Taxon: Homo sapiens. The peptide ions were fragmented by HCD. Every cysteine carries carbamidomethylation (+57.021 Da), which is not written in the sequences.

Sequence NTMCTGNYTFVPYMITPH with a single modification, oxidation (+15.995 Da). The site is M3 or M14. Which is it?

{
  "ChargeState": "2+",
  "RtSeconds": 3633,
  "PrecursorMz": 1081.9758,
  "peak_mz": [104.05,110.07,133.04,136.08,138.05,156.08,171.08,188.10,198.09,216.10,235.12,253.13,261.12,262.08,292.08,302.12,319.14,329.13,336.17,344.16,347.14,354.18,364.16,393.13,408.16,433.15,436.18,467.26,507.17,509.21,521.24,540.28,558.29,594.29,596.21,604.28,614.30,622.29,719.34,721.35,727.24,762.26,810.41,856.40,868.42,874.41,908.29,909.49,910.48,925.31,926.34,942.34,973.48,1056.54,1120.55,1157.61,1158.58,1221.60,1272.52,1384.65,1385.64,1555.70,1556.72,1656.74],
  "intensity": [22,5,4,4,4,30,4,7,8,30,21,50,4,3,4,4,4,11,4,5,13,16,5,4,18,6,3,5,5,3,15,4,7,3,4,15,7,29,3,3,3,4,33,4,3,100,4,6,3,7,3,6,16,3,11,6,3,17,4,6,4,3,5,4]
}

A modification at M14 accounts for y7 at 874.41, y8 at 973.48 and y10 at 1221.60, whereas one at M3 does not. The peptide is NTMCTGNYTFVPYM(+15.99)ITPH, with the modification on M14.

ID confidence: 99%
Peak labels: imm. M (104.05) | imm. H (110.07) | imm. C(cam) (133.04) | imm. Y (136.08) | y1 (156.08) | a2 (188.10) | b2-H2O (198.09) | b2 (216.10) | y2-H2O (235.12) | y2 (253.13) | int PY (261.12) | int CT (262.08) | int MC (292.08) | a3 (319.14) | b3-H2O (329.13) | y3-H2O (336.17) | b3 (347.14) | y3 (354.18) | int TMC (393.13) | int PYM(+15.99) (408.16) | int CTGN (433.15) | int TGNY (436.18) | y4 (467.26) | b4 (507.17) | int PYM(+15.99)I (521.24) | y5 (614.30) | int PYM(+15.99)IT (622.29) | b7-NH3 (762.26) | y7-CH4SO (810.41) | y7-H2O (856.40) | y7 (874.41) | b8-NH3 (925.31) | b8 (942.34) | y8 (973.48) | y9-CH4SO (1056.54) | y9 (1120.55) | y10 (1221.60) | y11 (1384.65)